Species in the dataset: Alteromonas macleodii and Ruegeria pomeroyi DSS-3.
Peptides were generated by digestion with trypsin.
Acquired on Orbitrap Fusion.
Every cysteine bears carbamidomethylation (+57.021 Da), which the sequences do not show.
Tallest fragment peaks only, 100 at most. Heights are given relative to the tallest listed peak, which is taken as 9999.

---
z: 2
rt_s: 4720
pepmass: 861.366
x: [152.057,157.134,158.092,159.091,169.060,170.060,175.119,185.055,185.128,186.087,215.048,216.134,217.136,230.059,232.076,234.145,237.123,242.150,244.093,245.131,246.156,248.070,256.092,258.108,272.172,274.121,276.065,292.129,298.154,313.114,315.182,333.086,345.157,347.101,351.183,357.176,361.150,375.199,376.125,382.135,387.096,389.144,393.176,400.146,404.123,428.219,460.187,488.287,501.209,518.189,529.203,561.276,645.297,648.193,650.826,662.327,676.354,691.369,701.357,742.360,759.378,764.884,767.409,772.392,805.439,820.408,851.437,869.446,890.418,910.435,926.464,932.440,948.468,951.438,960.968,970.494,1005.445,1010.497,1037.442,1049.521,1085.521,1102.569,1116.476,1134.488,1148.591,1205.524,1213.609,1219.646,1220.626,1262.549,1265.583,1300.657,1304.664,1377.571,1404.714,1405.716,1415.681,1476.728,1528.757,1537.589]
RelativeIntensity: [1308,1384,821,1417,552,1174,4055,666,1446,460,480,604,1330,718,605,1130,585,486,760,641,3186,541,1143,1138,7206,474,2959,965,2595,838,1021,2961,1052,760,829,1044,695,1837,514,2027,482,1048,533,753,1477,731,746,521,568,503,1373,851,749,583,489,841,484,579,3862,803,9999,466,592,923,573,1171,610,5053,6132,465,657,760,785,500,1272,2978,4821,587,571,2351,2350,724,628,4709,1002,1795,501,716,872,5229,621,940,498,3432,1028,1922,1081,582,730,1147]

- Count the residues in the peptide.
  The peptide has 15 residues.

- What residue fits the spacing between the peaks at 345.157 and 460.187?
  The distance between the peaks is 115.030, which fits the residue mass of aspartate (D), 115.027.

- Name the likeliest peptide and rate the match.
  LACDGAEDMPTWEAR
Confidence: firm, 99%

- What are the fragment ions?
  {"a2+": 157.134, "y1-NH3+": 158.092, "imm W": 159.091, "y1+": 175.119, "b2+": 185.128, "DGA internal": 244.093, "y2+": 246.156, "GAE internal": 258.108, "CDG internal": 333.086, "b3+": 345.157, "ACD internal": 347.101, "y3+": 375.199, "ACDG internal": 404.123, "b4+": 460.187, "y4+": 561.276, "y5-NH3+": 645.297, "y5+": 662.327, "y6+": 759.378, "y7+": 890.418, "y8+": 1005.445, "y9-H2O+": 1116.476, "y9+": 1134.488, "y10+": 1205.524, "y11+": 1262.549, "y12+": 1377.571}
Probable co-eluting peptide: QGSGSFVTYQLDSKDTPAPGSVGER (3+), giving b2+ 186.087, y7+ 701.357, y8+ 772.392, y9+ 869.446, y10+ 970.494, y11+ 1085.521, y12+ 1213.609, y14+ 1415.681, y15+ 1528.757